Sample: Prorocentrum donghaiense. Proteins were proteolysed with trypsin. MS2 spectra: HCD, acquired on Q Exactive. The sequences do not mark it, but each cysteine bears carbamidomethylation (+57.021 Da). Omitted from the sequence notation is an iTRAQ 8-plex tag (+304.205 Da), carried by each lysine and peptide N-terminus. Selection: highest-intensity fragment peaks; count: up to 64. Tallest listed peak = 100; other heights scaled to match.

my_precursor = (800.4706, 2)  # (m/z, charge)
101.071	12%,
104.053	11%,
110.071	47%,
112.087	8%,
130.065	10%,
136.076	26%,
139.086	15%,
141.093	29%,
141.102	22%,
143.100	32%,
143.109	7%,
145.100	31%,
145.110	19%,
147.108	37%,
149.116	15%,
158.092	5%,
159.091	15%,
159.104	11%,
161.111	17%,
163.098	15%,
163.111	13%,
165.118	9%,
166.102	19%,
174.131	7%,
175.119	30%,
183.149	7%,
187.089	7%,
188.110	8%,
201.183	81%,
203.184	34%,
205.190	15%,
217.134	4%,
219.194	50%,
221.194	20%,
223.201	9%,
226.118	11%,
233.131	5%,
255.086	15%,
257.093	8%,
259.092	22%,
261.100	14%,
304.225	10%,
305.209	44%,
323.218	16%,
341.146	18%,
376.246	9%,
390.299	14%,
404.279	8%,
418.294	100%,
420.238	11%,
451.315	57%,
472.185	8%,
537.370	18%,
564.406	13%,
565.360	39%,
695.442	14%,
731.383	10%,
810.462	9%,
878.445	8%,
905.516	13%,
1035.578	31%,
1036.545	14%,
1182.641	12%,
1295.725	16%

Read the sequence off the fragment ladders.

Precursor m/z 800.4706, charge 2+, neutral mass 1598.927 Da.

Here is the y series, read from the C-terminus and starting from water plus a proton (19.018):
y1 451.315: +432.297 = K(+304.21)
y2 564.406: +113.091 = L/I
y3 695.442: +131.036 = M
y4 810.462: +115.020 = D
y6 1035.578: +225.116 = a gap that fits P + Q (order open)
y7 1182.641: +147.063 = F
Delta (MH+ - last y): 417.29 = L/I with the terminal +304.21

b ladder, read from the N-terminal end, beginning with a proton (1.007):
b1 418.294: +417.287 = L/I with the terminal +304.21
b2 565.360: +147.066 = F
b ion 905.516: +340.156 = a gap (residues unknown)
b ion 1036.545: +131.029 = M
Remainder from the last b ion to MH+ minus water: 545.38 = a gap that fits K(+304.21) + L/I (order open)

From these steps alone: LF[225.116]DMLK. Mass does not tell L from I, so L stands for either.

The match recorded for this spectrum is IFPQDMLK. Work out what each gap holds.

225.116: PQ, 225.111 by calculation
Total: 1598.932 Da calculated, 1598.927 Da from the precursor.

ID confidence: almost certain
Peak identities:
* 101.071 = immonium Q
* 104.053 = immonium M
* 305.209 = tag ion
* 341.146 = PQD internal
* 390.299 = a1
* 418.294 = b1
* 451.315 = y1
* 472.185 = PQDM internal
* 537.370 = a2
* 564.406 = y2
* 565.360 = b2
* 695.442 = y3
* 810.462 = y4
* 905.516 = b5
* 1035.578 = y6
* 1036.545 = b6
* 1182.641 = y7